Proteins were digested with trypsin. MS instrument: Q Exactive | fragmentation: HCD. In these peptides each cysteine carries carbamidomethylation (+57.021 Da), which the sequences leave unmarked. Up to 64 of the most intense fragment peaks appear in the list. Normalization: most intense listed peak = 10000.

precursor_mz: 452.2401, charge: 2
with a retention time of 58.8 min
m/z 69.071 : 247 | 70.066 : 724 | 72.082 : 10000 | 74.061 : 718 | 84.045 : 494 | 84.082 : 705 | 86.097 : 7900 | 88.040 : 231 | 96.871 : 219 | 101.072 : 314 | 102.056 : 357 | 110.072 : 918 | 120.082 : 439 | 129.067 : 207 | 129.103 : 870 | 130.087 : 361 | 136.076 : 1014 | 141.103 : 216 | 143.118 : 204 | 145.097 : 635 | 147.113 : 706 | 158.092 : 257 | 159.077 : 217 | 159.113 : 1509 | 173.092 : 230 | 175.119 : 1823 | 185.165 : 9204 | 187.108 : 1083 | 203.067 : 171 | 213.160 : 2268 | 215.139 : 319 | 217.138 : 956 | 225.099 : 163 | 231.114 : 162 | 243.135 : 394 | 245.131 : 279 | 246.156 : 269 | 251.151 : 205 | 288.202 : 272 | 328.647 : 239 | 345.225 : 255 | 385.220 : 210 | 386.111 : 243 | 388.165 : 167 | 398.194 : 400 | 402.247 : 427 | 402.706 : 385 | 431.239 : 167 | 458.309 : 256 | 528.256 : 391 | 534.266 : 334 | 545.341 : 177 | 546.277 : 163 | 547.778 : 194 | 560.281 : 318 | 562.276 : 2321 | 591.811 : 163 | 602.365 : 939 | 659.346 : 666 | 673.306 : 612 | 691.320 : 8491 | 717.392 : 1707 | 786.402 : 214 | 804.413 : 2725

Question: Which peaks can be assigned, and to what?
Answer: 175.119 [y1]; 288.202 [y2]; 402.247 [y3]; 562.276 [y4]; 691.320 [y5]; 402.706 [y6++]; 213.160 [b2]; 158.092 [y1-NH3]; 385.220 [y3-NH3]; 673.306 [y5-H2O]; 185.165 [a2]; 215.139 [int. IE-CO]; 243.135 [int. IE]; 388.165 [int. CNI]; 72.082 [immonium V]; 84.045 [immonium E-H2O]; 86.097 [immonium L/I]; 102.056 [immonium E]

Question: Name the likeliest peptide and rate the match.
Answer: VIECNIR
Match probability: 99%